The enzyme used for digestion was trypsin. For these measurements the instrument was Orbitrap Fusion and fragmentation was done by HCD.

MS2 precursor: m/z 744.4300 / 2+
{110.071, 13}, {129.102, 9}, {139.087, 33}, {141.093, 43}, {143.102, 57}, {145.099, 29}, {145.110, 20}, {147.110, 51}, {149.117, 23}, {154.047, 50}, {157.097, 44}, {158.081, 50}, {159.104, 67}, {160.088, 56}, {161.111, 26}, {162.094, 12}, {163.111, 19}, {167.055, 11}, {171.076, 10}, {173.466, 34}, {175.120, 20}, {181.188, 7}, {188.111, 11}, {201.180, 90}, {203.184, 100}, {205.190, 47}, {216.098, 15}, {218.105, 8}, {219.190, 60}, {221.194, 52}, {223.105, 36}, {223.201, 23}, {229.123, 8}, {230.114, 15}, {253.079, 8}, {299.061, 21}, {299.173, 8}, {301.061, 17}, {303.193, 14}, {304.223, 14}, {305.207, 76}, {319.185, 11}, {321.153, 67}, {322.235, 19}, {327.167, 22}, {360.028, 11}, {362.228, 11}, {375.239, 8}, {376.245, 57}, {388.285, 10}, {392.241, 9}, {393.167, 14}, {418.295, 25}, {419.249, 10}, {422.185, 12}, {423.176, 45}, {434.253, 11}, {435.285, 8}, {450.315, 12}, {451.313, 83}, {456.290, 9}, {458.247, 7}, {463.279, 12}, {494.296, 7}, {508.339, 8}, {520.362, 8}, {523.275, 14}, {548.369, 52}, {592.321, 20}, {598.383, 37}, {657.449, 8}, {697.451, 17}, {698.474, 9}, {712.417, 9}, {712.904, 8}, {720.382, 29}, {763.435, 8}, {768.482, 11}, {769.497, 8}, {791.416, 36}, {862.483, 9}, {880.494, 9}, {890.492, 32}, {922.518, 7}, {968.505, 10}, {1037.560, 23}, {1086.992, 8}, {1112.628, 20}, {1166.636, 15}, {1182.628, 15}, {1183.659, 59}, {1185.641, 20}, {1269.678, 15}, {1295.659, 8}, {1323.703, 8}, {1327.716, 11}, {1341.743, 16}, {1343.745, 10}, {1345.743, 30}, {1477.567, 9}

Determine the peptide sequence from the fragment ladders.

For precursor m/z 744.4300 and charge 2+: neutral mass 1486.845 Da.

The y ions, taken from the C-terminus, build up from water plus a proton (19.018):
y1 451.313: +432.295 = K(+304.21)
y2 598.383: +147.070 = F
y3 697.451: +99.068 = V
y4 768.482: +71.031 = A
y 1112.628: +344.146 = an unread stretch
Last y -> MH+ (whole peptide): 375.22 = A with the terminal +304.21

b series, read from the N-terminus, beginning at a proton (1.007):
b1 376.245: +375.238 = A with the terminal +304.21
b2 463.279: +87.034 = S
b3 592.321: +129.042 = E
b4 720.382: +128.061 = Q
b5 791.416: +71.034 = A
b6 890.492: +99.076 = V
b7 1037.560: +147.068 = F
Subtract the last b ion from the whole peptide (MH+, less water): 432.28 = K(+304.21)

Result: (+304.21)-ASEQAVFK(+304.21), 1486.861 Da (calculated).

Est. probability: 99%
Annotation:
| m/z | ion |
|---|---|
| 376.245 | b1 |
| 435.285 | a2 |
| 451.313 | y1 |
| 463.279 | b2 |
| 592.321 | b3 |
| 598.383 | y2 |
| 697.451 | y3 |
| 720.382 | b4 |
| 768.482 | y4 |
| 791.416 | b5 |
| 862.483 | a6 |
| 890.492 | b6 |
| 1037.560 | b7 |
| 1112.628 | y7 |